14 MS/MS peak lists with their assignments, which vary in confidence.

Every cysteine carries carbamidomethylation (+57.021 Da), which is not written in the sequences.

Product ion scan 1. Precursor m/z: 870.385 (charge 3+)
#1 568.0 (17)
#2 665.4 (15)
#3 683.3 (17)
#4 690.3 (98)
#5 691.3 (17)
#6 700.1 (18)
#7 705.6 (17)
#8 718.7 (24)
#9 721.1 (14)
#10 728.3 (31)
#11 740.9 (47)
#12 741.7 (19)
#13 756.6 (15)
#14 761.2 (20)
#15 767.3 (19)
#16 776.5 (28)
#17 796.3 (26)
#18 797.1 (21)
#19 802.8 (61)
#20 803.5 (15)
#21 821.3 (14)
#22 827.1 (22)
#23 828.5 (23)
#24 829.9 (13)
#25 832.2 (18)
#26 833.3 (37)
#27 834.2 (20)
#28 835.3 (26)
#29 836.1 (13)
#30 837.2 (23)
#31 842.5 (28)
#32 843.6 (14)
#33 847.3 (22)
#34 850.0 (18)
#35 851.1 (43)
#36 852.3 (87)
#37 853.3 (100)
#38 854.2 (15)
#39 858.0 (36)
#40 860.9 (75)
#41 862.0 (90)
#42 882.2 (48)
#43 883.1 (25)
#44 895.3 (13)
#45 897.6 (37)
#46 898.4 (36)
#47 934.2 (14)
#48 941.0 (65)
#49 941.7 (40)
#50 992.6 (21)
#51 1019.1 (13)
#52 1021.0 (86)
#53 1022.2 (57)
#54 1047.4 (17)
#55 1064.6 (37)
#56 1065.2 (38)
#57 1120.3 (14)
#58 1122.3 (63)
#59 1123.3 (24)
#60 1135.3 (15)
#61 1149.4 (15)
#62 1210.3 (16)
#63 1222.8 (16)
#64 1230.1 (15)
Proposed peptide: SDYDSCSAGNATPYTDGDTKIELK with an M+1 precursor, 90%
Chemical formula: C108H166N28O45S
Organism: Ceratopteris richardii
Peak labels:
mz,ion
690.3,y12++
740.9,y13++
776.5,y14++
833.3,y15++
862.0,y16++
897.6,y17++
941.0,y18++
1021.0,y19++
1064.6,y20++
1122.3,y21++
802.8,y22+++
568.0,b5+
728.3,b6+
853.3,b16++
882.2,b17++

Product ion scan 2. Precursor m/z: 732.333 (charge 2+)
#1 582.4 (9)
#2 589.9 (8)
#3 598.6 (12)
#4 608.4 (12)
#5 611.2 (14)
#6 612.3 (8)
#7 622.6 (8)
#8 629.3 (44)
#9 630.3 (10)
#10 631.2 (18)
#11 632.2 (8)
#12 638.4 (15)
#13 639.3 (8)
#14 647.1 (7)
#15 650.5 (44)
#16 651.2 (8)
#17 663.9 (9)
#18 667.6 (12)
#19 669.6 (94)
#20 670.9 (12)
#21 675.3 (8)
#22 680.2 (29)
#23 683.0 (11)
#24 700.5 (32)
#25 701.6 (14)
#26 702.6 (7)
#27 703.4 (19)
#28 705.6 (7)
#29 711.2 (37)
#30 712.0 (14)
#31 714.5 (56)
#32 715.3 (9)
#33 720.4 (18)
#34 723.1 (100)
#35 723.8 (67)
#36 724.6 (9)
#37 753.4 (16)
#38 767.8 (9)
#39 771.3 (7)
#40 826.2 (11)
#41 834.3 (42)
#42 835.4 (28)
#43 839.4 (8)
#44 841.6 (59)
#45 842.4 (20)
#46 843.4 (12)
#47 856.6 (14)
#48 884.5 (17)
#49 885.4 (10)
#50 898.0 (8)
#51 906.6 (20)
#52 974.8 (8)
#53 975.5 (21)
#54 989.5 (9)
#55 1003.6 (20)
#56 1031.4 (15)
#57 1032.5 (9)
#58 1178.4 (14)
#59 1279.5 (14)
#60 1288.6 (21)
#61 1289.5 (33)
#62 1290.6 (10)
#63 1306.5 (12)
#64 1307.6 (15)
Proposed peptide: PSTFM(+15.99)MDYLSQK, 95%
Chemical formula: C64H98N14O21S2
Organism: Ceratopteris richardii
Peak labels:
mz,ion
638.4,y5+
753.4,y6+
884.5,y7+
1031.4,y8+
1178.4,y9+
589.9,y9++
1279.5,y10+
711.2,b6+
826.2,b7+
989.5,b8+
723.1,parent-H2O++
639.3,y5+ isotope
885.4,y7+ isotope
1032.5,y8+ isotope

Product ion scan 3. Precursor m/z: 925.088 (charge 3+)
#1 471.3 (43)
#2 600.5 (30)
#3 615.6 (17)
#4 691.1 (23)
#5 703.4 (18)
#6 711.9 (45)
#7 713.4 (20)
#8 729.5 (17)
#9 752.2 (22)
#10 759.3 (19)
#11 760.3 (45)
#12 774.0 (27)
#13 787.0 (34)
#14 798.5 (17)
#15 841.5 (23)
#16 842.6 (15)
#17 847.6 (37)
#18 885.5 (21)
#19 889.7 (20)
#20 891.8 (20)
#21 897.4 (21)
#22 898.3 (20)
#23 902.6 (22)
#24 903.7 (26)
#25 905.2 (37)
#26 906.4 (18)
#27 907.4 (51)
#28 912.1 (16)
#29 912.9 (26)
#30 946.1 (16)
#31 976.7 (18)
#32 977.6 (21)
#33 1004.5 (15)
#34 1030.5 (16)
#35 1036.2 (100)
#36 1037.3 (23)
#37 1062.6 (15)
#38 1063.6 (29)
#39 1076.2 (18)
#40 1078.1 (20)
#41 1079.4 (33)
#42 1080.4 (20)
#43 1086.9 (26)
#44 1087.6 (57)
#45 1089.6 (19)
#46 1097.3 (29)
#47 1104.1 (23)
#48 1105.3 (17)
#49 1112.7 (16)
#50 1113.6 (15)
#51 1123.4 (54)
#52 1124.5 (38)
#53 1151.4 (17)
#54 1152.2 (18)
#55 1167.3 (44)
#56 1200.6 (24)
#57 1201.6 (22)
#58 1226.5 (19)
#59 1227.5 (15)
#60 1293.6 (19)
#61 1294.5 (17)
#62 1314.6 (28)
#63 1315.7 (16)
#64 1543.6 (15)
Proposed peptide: INADGSDFCVFSDDPQYQIEPINK with an M+1 precursor, 90%
Chemical formula: C121H178N30O43S
Organism: Ceratopteris richardii
Peak labels:
mz,ion
600.5,y5+
713.4,y6+
841.5,y7+
1004.5,y8+
615.6,y10++
774.0,y13++
847.6,y14++
1079.4,b10+
1226.5,b11+
1543.6,b14+
1030.5,b18++
1086.9,b19++
1078.1,b19-H2O++
471.3,y4+ or b5+
1151.4,b20++ or y19++
842.6,y7+ isotope
1080.4,b10+ isotope
1227.5,b11+ isotope

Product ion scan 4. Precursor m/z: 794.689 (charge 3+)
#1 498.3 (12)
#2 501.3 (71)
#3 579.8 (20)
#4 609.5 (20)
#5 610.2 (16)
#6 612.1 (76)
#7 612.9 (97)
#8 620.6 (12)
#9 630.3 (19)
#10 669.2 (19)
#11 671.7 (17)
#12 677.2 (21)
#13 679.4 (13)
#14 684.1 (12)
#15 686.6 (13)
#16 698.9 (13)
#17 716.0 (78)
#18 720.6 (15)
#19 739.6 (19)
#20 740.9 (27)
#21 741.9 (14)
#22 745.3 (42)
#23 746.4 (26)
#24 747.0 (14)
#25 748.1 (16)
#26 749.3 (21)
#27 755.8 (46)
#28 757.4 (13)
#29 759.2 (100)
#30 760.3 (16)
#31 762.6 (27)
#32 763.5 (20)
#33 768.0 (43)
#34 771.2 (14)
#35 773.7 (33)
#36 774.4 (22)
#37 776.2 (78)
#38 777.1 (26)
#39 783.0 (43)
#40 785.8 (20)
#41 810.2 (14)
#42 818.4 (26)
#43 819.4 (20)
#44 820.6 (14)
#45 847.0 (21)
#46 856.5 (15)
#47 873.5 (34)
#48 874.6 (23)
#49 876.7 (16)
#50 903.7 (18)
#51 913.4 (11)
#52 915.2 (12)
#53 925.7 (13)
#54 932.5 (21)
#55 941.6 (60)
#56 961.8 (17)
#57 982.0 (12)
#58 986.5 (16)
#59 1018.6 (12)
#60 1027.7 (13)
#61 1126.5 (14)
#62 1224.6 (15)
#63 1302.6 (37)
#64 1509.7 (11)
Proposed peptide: KEN(+0.98)GFLQSNDDM(+15.99)IQDEPQTR, 85%
Chemical formula: C97H152N28O40S
Organism: Ceratopteris richardii
Peak labels:
mz,ion
501.3,y4+
630.3,y5+
745.3,y6+
873.5,y7+
986.5,y8+
739.6,y12++
783.0,y13++
847.0,y14++
903.7,y15++
818.4,b7+
698.9,b12++
1509.7,b13+
755.8,b13++
941.6,b16++
856.5,y7-NH3+
932.5,b16-H2O++
746.4,y6+ isotope
874.6,y7+ isotope

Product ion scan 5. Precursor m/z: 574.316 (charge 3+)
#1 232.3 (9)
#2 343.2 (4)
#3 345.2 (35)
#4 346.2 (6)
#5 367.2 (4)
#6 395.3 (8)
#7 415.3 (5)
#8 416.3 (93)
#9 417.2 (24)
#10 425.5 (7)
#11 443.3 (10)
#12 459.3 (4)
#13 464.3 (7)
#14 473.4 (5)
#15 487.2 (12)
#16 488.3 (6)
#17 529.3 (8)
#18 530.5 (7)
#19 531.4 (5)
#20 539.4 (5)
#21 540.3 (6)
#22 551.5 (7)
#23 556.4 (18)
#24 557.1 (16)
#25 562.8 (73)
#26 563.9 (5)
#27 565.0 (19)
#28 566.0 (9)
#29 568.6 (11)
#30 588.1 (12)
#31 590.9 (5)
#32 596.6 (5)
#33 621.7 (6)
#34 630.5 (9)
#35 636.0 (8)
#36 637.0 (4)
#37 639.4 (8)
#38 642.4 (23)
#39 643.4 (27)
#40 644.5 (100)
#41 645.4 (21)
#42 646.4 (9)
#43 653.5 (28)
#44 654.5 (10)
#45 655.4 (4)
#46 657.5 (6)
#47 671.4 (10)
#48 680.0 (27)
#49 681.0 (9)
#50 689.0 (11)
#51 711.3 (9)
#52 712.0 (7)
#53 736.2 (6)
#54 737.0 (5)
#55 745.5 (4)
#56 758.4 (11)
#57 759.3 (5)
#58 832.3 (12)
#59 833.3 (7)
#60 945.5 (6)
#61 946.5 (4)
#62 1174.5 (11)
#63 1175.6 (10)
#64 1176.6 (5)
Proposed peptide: EGIIQHATIN(+0.98)NLAIGR, 55%; or EGIIQHATINN(+0.98)LAIGR, 40%
These differ only in where the modification sits.
Organism: Ceratopteris richardii
Peak labels for the leading candidate:
mz,ion
232.3,y2+
345.2,y3+
416.3,y4+
529.3,y5+
643.4,y6+
758.4,y7+
487.2,y9++
590.9,y11++
711.3,y13++
653.5,b12++
689.0,b13++
745.5,b14++
395.3,b4-H2O+
945.5,b9-H2O+
473.4,b9-H2O++
588.1,b11-H2O++
644.5,b12-H2O++
680.0,b13-H2O++
568.6,parent-H2O+++
417.2,y4+ isotope
759.3,y7+ isotope

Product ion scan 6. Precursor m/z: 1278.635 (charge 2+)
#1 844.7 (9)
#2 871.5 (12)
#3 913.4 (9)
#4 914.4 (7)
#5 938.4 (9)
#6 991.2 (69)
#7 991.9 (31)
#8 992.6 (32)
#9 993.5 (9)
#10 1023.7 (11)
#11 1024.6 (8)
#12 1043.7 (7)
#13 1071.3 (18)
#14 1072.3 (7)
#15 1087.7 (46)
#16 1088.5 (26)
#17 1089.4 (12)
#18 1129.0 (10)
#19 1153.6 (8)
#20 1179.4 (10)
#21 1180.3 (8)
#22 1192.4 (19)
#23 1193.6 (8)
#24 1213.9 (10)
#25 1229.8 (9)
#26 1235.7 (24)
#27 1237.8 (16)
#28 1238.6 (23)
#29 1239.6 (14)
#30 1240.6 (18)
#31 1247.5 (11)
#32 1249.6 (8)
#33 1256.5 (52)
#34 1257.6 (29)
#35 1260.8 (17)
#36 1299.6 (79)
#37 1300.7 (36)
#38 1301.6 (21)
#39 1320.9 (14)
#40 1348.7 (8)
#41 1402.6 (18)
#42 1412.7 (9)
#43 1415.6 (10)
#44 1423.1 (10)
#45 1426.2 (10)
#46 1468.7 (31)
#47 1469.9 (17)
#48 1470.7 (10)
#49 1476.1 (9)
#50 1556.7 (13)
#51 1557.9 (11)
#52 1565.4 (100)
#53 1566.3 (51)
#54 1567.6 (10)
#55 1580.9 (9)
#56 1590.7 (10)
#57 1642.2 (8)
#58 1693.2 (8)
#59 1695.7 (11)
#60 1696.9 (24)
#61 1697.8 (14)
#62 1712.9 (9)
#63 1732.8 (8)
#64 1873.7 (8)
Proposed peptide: GYMVLYGQSSGIPDPM(+15.99)PISAIQSK with an M+1 precursor, 90%
Chemical formula: C113H179N27O36S2
Organism: Ceratopteris richardii
Peak labels:
mz,ion
1087.7,y10+
1299.6,y12+
1412.7,y13+
1556.7,y15+
1249.6,y23++
1256.5,b12+
1468.7,b14+
1712.9,b16+
1238.6,b12-H2O+
1695.7,b16-NH3+
1088.5,y10+ isotope
1257.6,b12+ isotope
1300.7,y12+ isotope

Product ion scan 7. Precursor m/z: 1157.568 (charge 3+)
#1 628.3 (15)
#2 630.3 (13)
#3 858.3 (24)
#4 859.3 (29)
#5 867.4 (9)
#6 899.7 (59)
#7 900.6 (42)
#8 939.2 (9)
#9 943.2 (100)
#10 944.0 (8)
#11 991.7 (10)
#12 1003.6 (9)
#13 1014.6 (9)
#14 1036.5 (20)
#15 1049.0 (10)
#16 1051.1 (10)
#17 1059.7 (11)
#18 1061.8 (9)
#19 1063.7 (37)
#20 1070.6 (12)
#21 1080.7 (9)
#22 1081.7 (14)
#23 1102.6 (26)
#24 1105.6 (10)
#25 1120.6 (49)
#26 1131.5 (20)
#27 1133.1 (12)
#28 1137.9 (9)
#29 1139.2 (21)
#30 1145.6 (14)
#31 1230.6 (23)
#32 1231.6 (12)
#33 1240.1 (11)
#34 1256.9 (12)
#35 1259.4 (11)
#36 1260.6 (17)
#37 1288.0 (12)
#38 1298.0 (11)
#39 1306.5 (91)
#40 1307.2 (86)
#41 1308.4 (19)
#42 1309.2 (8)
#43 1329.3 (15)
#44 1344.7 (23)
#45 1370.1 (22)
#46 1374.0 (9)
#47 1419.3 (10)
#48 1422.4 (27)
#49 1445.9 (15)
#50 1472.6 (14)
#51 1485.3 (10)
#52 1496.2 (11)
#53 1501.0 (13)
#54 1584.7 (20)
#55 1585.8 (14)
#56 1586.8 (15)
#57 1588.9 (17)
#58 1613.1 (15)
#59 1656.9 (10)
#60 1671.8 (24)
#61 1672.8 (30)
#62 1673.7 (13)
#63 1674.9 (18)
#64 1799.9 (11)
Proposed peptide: WDEGELQPFGALQLSPSAGILNYGQGIFEGM(+15.99)K with an M+2 precursor, 80%; or WDEGELQPFGALQLSPSAGILN(+0.98)YGQGIFEGM(+15.99)K with an M+1 precursor, 5%
The 1 Da shift has two readings: isotope or deamidation.
Organism: Ceratopteris richardii
Peak labels for the leading candidate:
mz,ion
1145.6,y10+
1259.4,y11+
630.3,y11++
899.7,y17++
943.2,y18++
1063.7,y20++
1120.6,y21++
1306.5,y25++
858.3,b7+
1102.6,b9+
1230.6,b11+
1584.7,b14+
1671.8,b15+
1049.0,b20++
1105.6,b21++
1131.5,a10+
1231.6,b11+ isotope
1585.8,b14+ isotope
1672.8,b15+ isotope

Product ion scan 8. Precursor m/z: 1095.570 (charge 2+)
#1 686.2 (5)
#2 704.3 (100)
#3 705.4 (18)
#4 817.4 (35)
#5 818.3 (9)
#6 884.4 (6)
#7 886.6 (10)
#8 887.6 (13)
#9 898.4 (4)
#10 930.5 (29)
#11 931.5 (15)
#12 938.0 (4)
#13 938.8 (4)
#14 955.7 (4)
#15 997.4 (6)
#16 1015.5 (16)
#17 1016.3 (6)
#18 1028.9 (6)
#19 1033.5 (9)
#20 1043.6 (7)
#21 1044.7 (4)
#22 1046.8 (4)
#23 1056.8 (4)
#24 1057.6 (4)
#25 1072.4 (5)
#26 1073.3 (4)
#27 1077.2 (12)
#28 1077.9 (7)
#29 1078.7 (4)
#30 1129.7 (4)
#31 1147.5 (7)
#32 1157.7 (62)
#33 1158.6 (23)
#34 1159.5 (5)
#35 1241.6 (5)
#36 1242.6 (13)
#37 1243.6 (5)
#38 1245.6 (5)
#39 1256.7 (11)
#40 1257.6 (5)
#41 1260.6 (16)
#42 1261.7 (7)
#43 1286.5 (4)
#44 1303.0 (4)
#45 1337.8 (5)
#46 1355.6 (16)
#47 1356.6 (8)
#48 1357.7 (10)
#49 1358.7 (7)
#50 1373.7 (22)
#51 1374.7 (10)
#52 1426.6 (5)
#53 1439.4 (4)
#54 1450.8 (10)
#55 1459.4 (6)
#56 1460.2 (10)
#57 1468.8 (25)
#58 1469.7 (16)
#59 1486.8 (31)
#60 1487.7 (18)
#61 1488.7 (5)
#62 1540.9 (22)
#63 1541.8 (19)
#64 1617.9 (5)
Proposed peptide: IQTTEEMTVGGILLPSSAQSK, 90%
Chemical formula: C93H160N24O34S
Organism: Ceratopteris richardii
Peak labels:
mz,ion
704.3,y7+
817.4,y8+
930.5,y9+
1043.6,y10+
1157.7,y12+
1256.7,y13+
1357.7,y14+
1617.9,y16+
1033.5,b9+
1147.5,b11+
1260.6,b12+
1373.7,b13+
1486.8,b14+
1015.5,b9-H2O+
1072.4,b10-H2O+
1242.6,b12-H2O+
1355.6,b13-H2O+
1468.8,b14-H2O+
705.4,y7+ isotope
818.3,y8+ isotope
931.5,y9+ isotope
1016.3,b9-H2O+ isotope
1044.7,y10+ isotope
1158.6,y12+ isotope
1257.6,y13+ isotope
1261.7,b12+ isotope
1356.6,b13-H2O+ isotope
1358.7,y14+ isotope
1374.7,b13+ isotope
1487.7,b14+ isotope

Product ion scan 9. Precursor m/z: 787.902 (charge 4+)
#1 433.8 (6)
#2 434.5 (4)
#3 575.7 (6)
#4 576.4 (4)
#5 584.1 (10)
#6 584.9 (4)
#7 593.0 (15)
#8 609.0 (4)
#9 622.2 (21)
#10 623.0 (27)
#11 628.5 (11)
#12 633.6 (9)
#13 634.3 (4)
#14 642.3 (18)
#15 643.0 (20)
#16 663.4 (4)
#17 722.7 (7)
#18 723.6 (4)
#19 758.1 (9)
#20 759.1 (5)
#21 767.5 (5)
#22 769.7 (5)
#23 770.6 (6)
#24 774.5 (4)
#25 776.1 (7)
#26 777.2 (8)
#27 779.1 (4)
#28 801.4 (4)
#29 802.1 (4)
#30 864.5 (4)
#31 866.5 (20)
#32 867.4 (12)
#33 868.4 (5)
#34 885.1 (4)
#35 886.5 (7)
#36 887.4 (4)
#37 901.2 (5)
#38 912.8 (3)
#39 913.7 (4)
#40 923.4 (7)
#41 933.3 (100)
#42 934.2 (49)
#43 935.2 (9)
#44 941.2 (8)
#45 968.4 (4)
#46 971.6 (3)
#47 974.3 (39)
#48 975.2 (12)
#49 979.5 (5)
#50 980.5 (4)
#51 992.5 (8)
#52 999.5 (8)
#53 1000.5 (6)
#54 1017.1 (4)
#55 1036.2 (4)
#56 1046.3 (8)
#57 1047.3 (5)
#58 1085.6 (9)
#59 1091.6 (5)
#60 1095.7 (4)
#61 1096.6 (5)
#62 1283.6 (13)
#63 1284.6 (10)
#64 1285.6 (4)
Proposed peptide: VEVDNHFQTNVPGIYAIGDVIPGPM(+15.99)LAHK with an M+1 precursor, 25%; or VEVDN(+0.98)HFQTNVPGIYAIGDVIPGPM(+15.99)LAHK, 10%; or VEVDNHFQTN(+0.98)VPGIYAIGDVIPGPM(+15.99)LAHK, 10%
Peak labels for the leading candidate:
mz,ion
866.5,y8+
979.5,y9+
933.3,y18++
593.0,b10++
1283.6,b11+
642.3,b11++
776.1,b14++
867.4,y8+ isotope
980.5,y9+ isotope
1284.6,b11+ isotope

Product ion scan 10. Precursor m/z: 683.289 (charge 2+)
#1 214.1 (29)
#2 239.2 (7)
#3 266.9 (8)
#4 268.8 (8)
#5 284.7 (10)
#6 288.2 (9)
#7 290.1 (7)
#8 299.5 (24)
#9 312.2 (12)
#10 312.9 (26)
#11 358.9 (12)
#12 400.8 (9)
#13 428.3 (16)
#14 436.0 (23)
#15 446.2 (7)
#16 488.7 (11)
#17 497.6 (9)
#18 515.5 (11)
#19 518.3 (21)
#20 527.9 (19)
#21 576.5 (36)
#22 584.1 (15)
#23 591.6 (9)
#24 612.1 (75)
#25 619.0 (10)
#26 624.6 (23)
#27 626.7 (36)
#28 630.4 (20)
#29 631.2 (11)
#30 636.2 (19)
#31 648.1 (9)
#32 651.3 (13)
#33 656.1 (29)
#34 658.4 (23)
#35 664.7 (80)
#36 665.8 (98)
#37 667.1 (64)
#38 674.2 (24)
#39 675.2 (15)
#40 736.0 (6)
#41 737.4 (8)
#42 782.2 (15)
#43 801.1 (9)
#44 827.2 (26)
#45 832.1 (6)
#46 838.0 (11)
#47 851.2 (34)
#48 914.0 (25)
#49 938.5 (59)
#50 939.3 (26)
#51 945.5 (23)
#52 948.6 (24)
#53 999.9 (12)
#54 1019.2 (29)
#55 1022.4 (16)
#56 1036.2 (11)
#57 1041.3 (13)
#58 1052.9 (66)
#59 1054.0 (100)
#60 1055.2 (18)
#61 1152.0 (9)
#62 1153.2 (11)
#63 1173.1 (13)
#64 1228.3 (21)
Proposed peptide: AAAVDSN(+0.98)GNEM(+15.99)NR, 85%; or AAAVDSNGN(+0.98)EM(+15.99)NR, 5%
These differ only in where the modification sits.
Chemical formula: C51H84N18O24S
Organism: Ceratopteris richardii
Peak labels for the leading candidate:
mz,ion
436.0,y3+
736.0,y6+
851.2,y7+
938.5,y8+
576.5,y10++
214.1,b3+
312.9,b4+
428.3,b5+
801.1,b9+
1036.2,y9-NH3+
612.1,y11++ or b7-H2O+
674.2,parent-H2O++

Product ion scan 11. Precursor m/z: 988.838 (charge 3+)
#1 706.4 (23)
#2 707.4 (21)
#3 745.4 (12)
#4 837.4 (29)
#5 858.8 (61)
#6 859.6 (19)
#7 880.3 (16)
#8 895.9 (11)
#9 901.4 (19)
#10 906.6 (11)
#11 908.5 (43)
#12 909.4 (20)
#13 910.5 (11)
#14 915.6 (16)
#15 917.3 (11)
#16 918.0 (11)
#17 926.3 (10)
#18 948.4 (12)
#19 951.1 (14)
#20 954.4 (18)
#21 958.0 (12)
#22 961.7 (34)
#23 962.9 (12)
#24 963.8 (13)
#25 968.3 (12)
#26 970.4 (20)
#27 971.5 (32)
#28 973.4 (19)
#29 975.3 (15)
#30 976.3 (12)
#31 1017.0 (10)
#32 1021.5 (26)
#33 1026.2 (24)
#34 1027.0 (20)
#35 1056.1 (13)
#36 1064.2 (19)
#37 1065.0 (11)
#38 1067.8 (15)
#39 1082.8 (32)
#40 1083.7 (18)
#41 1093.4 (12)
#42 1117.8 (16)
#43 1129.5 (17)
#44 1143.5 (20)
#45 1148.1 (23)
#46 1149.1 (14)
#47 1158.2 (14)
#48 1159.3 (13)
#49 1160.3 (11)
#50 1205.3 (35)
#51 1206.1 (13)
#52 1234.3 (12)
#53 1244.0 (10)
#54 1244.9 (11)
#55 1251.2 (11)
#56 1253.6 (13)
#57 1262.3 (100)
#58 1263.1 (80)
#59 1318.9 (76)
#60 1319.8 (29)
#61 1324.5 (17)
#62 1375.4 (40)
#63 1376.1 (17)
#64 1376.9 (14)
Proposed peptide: LTIINNMIEYHPESSSLLAMGNAFGIK with an M+1 precursor, 95%
Chemical formula: C132H211N33O40S2
Organism: Ceratopteris richardii
Peak labels:
mz,ion
706.4,y7+
837.4,y8+
908.5,y9+
1021.5,y10+
961.7,y18++
1026.2,y19++
1082.8,y20++
1148.1,y21++
1205.3,y22++
1262.3,y23++
1318.9,y24++
1375.4,y25++
915.6,b16++
1064.2,b19++
1129.5,b20++
1158.2,b21++
909.4,y9+ isotope

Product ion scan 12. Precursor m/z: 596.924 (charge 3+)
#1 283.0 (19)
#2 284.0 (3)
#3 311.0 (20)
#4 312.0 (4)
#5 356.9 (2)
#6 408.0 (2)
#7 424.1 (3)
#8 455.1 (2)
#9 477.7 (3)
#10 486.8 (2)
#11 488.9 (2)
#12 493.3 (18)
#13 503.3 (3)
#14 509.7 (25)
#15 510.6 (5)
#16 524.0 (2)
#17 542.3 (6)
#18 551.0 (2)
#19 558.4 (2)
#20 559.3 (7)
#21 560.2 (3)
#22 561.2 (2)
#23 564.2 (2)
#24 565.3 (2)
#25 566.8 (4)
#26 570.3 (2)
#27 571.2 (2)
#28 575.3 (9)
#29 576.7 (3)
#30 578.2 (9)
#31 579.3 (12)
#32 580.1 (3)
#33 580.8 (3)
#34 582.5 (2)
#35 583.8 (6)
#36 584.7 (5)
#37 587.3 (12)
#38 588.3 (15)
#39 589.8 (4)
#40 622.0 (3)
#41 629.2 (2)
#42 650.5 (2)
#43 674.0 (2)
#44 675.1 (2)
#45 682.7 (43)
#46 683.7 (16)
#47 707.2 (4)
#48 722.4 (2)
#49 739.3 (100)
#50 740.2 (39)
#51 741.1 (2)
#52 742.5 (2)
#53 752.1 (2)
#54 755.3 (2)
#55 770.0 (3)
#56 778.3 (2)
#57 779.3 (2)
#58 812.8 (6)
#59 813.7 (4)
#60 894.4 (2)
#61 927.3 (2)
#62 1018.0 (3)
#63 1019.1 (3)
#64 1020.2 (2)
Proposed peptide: YFICSVPGHCSEGM(+15.99)K with an M+1 precursor, 95%
Chemical formula: C76H114N20O24S3
Organism: Ceratopteris richardii
Peak labels:
mz,ion
509.7,y9++
559.3,y10++
682.7,y12++
739.3,y13++
493.3,y13+++
311.0,b2+
424.1,b3+
770.0,b6+
752.1,b6-H2O+
283.0,a2+

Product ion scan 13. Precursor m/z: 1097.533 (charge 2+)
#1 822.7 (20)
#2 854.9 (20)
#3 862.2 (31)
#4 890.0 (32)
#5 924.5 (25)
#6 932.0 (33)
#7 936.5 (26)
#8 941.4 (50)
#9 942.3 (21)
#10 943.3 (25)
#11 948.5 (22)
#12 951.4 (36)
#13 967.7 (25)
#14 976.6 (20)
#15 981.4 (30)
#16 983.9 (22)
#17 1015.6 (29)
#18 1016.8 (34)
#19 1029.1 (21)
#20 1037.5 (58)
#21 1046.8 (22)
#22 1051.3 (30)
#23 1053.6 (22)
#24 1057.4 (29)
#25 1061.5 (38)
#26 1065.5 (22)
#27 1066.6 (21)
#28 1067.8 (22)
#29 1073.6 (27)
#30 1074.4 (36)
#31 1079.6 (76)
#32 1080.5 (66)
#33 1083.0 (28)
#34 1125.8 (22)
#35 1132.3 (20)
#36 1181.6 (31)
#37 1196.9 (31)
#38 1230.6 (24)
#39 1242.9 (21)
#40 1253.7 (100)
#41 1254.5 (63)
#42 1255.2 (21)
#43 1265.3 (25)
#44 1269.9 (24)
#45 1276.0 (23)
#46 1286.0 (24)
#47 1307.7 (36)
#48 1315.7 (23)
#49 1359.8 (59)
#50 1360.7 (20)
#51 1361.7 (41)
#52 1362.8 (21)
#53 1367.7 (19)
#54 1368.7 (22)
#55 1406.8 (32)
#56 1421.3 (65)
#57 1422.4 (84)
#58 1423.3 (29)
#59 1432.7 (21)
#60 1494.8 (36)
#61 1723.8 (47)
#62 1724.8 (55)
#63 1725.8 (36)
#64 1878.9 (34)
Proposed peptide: HADFPGSNN(+0.98)GTGFFQTVVGLK, 80%
Peak labels:
mz,ion
1196.9,y11+
1253.7,y12+
1368.7,y13+
1723.8,y17+
1029.1,y20++
941.4,b9+
890.0,b17++
924.5,b9-NH3+
1432.7,b14-H2O+
942.3,b9+ isotope
1254.5,y12+ isotope
1724.8,y17+ isotope

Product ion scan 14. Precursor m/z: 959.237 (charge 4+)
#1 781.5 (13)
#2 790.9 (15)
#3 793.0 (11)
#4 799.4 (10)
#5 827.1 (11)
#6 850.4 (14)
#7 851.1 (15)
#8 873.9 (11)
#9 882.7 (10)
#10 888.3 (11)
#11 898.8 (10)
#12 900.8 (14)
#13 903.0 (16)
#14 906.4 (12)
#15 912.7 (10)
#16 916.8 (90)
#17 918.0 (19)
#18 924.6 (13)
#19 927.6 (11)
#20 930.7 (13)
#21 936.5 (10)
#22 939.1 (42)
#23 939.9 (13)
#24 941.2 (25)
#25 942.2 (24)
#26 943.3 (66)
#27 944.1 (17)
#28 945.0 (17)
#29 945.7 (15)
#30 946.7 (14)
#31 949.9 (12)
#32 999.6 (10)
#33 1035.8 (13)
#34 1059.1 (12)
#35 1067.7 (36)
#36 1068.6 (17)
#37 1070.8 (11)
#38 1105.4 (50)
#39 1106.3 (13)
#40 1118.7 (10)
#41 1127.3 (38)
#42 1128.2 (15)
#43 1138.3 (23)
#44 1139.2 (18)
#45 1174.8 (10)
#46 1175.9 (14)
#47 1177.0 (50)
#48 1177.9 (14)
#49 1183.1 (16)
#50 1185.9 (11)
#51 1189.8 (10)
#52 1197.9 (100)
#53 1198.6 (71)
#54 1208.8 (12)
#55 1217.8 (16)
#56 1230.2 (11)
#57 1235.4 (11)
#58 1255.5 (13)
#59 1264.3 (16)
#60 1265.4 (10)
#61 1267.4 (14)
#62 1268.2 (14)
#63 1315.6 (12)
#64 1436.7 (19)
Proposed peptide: AVHNVNTIIGPALVGKDPTDQTGIDNFM(+15.99)VHELDGTK with an M+1 precursor, 85%
Chemical formula: C166H266N46O56S
Organism: Ceratopteris richardii
Peak labels:
mz,ion
799.4,y7+
1067.7,y19++
1217.8,y22++
1267.4,y23++
939.1,y26+++
1264.3,b25++
1177.0,b33+++
1197.9,b24-H2O++

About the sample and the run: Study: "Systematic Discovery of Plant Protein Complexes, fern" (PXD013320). Species of origin: Ceratopteris richardii. Frozen fronds powdered, extracted in Tris/NaCl/NP40 buffer, fractionated by SEC (BioSep SEC-s4000), SP3 bead digestion with trypsin, C18 desalting, Orbitrap Fusion data-dependent CID, 75 min gradient. The protease here was trypsin. The measurements were made on Orbitrap Fusion. Expect fragment mass errors of up to 0.5 m/z.